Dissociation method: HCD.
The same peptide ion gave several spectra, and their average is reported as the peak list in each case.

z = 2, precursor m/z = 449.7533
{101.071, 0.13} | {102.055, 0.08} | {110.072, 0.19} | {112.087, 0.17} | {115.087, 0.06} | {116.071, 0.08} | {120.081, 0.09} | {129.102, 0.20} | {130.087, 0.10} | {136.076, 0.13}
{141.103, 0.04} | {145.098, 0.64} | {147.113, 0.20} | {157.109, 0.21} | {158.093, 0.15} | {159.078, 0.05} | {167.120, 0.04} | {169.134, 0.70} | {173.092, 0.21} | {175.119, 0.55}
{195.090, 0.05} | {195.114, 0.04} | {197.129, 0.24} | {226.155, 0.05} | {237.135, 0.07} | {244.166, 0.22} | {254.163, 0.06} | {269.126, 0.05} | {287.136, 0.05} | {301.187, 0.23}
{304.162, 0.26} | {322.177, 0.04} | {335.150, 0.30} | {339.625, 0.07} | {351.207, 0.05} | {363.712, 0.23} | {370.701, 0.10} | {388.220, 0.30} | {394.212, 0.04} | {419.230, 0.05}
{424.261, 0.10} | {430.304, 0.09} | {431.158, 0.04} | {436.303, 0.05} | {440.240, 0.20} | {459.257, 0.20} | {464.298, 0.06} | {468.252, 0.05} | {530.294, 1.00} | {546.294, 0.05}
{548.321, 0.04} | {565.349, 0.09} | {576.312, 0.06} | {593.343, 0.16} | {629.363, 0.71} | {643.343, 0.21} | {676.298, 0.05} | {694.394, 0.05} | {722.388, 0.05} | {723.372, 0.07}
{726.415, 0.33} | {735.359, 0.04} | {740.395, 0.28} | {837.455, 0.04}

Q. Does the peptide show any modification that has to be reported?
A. No modification to report.

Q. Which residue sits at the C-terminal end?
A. Lysine, symbol K.

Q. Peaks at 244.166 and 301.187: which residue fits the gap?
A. The residue matching the gap of 57.021 is glycine (G), residue mass 57.021.

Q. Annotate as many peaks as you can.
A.
- y1, 147.113
- y2, 244.166
- y3, 301.187
- y4, 388.220
- y5, 459.257
- y6, 530.294
- y7, 629.363
- y8, 726.415
- y8^2, 363.712
- b2, 173.092
- y1-H2O, 129.102
- y1-NH3, 130.087
- y2-H2O, 226.155
- b4-H2O, 351.207
- a2, 145.098
- int. AS, 159.078
- int. PV-CO, 169.134
- int. PV, 197.129
- int. AASG, 287.136

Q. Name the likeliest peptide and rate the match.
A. TAPVAASGPK, almost certain

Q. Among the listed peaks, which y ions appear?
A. y1, y2, y3, y4, y5, y6, y7 and y8.

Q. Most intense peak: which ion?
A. m/z 530.294 is labelled y6, which refers to the last 6 residues (AASGPK), charge 1+.